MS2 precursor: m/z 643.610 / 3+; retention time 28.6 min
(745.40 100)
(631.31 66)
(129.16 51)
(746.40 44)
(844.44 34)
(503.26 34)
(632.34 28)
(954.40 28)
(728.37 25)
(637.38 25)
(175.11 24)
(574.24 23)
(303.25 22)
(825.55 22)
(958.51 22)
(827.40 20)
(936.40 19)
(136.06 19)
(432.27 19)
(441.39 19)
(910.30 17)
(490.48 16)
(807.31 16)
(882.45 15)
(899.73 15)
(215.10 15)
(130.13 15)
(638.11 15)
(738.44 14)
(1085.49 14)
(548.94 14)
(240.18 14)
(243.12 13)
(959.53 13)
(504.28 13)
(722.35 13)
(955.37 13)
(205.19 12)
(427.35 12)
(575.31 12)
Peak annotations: y1 +R (175.11); y2 +Q (303.25); y3 +E (432.27); y4 +A (503.26); y5 +A (574.24); y6 +G (631.31); y7 +N (745.40); y8 +V (844.44); y17++ (899.73); b7 (738.44); b9 +SE (954.40); b10 +M (1085.49); y7-NH3 (728.37); y8-NH3 (827.40); y9-NH3 (958.51); b8-H2O (807.31); b9-H2O (936.40); y4 M+1 (504.28); y6 M+1 (632.34); y7 M+1 (746.40); b9 M+1 (955.37); y9-NH3 M+1 (959.53)
Matches:
1) MAGTM[Oxidation]ETSEMVNGAAEQR | tentative
2) M[Oxidation]AGTMETSEMVNGAAEQR | speculative
Same sequence; the site is what is uncertain.
Protein's organism: Mus musculus

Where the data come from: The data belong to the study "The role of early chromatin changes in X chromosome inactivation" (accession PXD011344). Sample source (organism): Mus musculus. Sample details: strain: TX1072 female embryonic stem cell line or derived clone; material: embryonic stem cell nuclear extract; extract: anti-FLAG immunoprecipitation, on-bead digest. Peptides were produced with trypsin as the protease. Mass spectrometer: Orbitrap Fusion. Fragmentation method: HCD. Fragments were measured at unit resolution, so match them within 0.5 m/z.